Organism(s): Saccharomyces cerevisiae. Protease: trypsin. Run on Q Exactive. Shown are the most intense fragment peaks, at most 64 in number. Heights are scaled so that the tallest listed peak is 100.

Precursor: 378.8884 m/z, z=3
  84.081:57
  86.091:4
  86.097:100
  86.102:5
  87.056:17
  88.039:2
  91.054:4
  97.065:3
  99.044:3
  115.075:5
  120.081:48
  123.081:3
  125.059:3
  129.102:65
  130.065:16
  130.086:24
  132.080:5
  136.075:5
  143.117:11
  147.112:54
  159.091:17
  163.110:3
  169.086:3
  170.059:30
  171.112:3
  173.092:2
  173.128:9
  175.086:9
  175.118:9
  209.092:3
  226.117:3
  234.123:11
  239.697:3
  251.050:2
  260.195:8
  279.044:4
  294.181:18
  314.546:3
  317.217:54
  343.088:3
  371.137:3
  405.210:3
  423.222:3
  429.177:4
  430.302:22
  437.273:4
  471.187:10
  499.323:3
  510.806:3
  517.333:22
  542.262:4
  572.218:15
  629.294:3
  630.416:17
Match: NFDKLSLGLK
Certainty: confident, 99%
PTMs: none
Calculated mass: 1133.6445 Da
Backbone bonds with an ion: 8 of 9
Protein's organism: Saccharomyces cerevisiae
Precursor neutral mass: 1133.643 Da
Explained peaks: y1 at 147.112 | y2 at 260.195 | y3 at 317.217 | y4 at 430.302 | y5 at 517.333 | y6 at 630.416 | y8++ at 437.273 | y9++ at 510.806 | y1-H2O at 129.102 | y1-NH3 at 130.086 | y5-H2O at 499.323 | a1 at 87.056 | a2 at 234.123 | internal LG-CO at 143.117 | internal LG at 171.112 | immonium K-NH3 at 84.081 | immonium L/I at 86.097 | immonium D at 88.039 | immonium F at 120.081